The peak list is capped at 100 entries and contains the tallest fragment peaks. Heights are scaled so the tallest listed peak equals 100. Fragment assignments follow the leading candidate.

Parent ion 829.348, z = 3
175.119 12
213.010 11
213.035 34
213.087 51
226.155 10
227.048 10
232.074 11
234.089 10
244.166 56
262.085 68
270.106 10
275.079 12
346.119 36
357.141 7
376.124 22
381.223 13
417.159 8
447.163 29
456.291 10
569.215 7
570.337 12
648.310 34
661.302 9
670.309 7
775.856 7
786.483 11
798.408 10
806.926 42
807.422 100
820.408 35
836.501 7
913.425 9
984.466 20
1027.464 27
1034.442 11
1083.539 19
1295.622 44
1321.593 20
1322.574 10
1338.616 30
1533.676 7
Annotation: no ion series assigned
Top hit: unassigned

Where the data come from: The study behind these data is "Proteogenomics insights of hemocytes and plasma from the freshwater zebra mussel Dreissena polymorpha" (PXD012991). The sample originates from Dreissena polymorpha. enzyme=trypsin. Data acquired on Q Exactive.